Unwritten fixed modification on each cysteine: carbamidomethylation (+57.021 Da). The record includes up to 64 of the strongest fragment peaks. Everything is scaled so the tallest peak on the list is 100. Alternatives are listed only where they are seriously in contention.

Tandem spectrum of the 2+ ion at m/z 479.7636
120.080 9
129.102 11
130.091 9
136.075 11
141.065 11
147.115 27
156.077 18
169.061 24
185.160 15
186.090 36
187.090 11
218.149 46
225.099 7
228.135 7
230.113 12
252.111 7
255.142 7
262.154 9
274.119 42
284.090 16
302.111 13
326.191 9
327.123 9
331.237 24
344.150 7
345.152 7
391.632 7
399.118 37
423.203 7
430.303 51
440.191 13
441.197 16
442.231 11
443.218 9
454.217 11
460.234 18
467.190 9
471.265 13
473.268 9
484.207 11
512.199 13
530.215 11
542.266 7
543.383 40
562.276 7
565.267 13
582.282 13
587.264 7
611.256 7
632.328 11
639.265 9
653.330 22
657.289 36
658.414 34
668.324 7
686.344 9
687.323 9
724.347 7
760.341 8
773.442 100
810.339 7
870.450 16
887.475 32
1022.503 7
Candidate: ANDDIVIAK [firm, 99%]
Modified residues: none
Elemental formula: C41H71N11O15
Theoretical neutral mass: 957.5131 Da
Error: -0.5 ppm
Backbone bonds with an ion: 8 of 8
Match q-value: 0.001
Protein: Protein disulfide-isomerase (A0A1Z5KWF5)
Measured neutral mass: 957.513 Da
Order not shown by the fragments: none
Explained peaks: y1 147.115 | y2 218.149 | y3 331.237 | y4 430.303 | y5 543.383 | y6 658.414 | y7 773.442 | y8 887.475 | b2 186.090 | y1-18 129.102 | y8-17 870.450 | b2-17 169.061 | b3-17 284.090 | b4-17 399.118 | b5-17 512.199 | b6-17 611.256 | b7-17 724.347 | internal DDIV 443.218

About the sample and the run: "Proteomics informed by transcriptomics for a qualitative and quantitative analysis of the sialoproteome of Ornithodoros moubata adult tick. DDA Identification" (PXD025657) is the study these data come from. The sample was obtained from Ornithodoros moubata. Saliva of adult Ornithodoros moubata ticks was analysed separately for females and males to characterise the salivary proteome. Three biological replicate saliva pools per sex were run by label-free DDA LC-MS/MS. Saliva pooled per sample, in-solution trypsin digestion after DTT reduction and iodoacetamide alkylation; nanoLC C18 gradient 7-40% ACN over 45 min; TripleTOF 6600+ in DDA positive mode. Experimental condition: material: saliva; time: adult. Cleavage enzyme: trypsin. The instrument was TripleTOF 6600.